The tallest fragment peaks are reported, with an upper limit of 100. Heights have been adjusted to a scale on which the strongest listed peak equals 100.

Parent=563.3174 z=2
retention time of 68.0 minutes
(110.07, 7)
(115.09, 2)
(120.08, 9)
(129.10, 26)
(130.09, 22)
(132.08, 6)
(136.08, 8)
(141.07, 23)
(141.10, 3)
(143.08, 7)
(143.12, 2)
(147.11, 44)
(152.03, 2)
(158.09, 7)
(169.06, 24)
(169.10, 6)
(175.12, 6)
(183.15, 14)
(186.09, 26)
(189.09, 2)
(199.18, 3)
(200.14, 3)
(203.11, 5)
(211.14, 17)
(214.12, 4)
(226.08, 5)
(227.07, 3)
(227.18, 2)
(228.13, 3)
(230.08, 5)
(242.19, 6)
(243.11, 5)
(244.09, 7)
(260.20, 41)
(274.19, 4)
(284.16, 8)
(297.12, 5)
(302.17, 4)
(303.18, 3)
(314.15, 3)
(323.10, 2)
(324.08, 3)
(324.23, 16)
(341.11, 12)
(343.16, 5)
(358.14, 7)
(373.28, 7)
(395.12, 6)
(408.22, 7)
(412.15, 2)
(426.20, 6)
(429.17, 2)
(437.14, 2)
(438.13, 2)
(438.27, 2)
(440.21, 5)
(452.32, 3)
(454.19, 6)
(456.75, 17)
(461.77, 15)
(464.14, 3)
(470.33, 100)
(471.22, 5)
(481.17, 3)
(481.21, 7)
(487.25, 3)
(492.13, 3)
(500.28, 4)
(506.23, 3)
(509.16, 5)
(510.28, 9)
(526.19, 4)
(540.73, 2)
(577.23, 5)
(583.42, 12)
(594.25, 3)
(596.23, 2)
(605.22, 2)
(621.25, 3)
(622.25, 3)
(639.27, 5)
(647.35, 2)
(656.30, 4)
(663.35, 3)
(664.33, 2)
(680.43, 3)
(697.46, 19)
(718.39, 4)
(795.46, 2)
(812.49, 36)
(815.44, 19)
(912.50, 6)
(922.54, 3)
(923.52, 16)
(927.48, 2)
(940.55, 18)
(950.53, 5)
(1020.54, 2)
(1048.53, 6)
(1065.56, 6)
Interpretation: ANQDNLPILK (confidence 99%)
PTMs: none
Formula: C49H84N14O16
Theoretical neutral mass: 1124.6190 Da
Precursor error: +1.1 ppm
Matched intensity: 65%
Bond coverage: 8 of 9
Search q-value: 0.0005
Protein match: Sodium/potassium-transporting ATPase subunit alpha-1 (ATP1A1, Q08DA1)
Protein positions: 433-442
Specificity: one end was not made by the enzyme
Order taken from the database: A1-N2
Peak assignments: [(129.10, "y1-18"), (130.09, "y1-17"), (147.11, "y1"), (158.09, "a2"), (169.06, "b2-17"), (183.15, "internal LP-28"), (186.09, "b2"), (199.18, "internal IL-28"), (200.14, "internal NL-28"), (211.14, "internal LP"), (227.18, "internal IL"), (228.13, "internal NL"), (230.08, "internal DN"), (242.19, "y2-18"), (243.11, "internal NQ"), (244.09, "internal QD"), (260.20, "y2"), (297.12, "b3-17"), (314.15, "b3"), (324.23, "internal LPI"), (343.16, "internal DNL"), (358.14, "internal NQD"), (373.28, "y3"), (412.15, "b4-17"), (429.17, "b4"), (438.27, "internal NLPI"), (440.21, "internal DNLP"), (452.32, "y4-18"), (461.77, "y8-18(2+)"), (470.33, "y4"), (471.22, "internal QDNL"), (526.19, "b5-17"), (583.42, "y5"), (639.27, "b6-17"), (656.30, "b6"), (680.43, "y6-17"), (697.46, "y6"), (795.46, "y7-17"), (812.49, "y7"), (922.54, "y8-18"), (923.52, "y8-17"), (940.55, "y8")]

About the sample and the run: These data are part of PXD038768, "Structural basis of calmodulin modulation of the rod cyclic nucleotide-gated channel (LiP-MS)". Sample organism: Bos taurus. Sample conditions: material: rod outer segment membranes. The enzyme used for digestion was trypsin. Acquisition details: instrument Orbitrap Exploris 480, fragmentation HCD.